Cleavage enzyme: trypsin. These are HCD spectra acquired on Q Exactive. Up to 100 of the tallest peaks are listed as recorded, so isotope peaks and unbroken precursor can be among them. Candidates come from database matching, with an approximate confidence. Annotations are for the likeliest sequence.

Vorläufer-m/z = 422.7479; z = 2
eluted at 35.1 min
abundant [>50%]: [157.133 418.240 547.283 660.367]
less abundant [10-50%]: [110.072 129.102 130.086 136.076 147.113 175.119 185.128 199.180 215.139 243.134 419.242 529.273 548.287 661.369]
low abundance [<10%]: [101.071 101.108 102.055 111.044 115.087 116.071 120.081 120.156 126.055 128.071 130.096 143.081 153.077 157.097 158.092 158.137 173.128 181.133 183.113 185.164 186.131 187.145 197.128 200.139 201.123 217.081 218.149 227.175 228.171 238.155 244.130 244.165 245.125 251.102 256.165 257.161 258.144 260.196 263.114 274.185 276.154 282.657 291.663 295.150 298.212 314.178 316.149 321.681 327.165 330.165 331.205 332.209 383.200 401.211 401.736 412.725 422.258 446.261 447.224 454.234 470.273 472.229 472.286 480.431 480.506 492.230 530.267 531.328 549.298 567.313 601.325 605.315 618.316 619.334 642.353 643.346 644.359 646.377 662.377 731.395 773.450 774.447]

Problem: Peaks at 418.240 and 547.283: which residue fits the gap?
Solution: The gap equals 129.043 and corresponds to glutamate (E), which has a residue mass of 129.043.

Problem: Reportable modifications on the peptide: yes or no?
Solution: No, none.

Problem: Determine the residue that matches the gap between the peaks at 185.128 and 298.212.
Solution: Delta = 113.084; match: leucine or isoleucine (L/I) (residue mass 113.084).

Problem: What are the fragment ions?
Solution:
102.055	Imm-E
129.102	internal GV-CO
157.097	internal GV
157.133	a2
158.092	y1-NH3
158.137	a2 isotope
175.119	y1
185.128	b2
186.131	b2 isotope
199.180	internal LL-CO
215.139	internal LE-CO
217.081	internal ES
227.175	internal LL
243.134	internal LE
244.130	internal SGV
257.161	y2-NH3
274.185	y2
298.212	b3
321.681	y6-H2O 2+
330.165	internal LES
331.205	y3
332.209	y3 isotope
401.211	y4-NH3
418.240	y4
419.242	y4 isotope
529.273	y5-H2O
547.283	y5
548.287	y5 isotope
642.353	y6-H2O
643.346	y6-NH3
660.367	y6
661.369	y6 isotope
662.377	y6 2nd isotope
773.450	y7
774.447	y7 isotope

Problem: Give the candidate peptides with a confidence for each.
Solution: ALLESGVR
ID confidence: confident, 99%

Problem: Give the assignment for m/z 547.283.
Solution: Peak m/z 547.283 -> y5: the last 5 residues (ESGVR), charge 1+.

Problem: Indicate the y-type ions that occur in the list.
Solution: y1, y2, y3, y4, y5, y6 and y7.

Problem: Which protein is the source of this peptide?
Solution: Protein hedgehog (hh, Q02936), residues 265 to 272 (not unique: other genes encoding it, 1).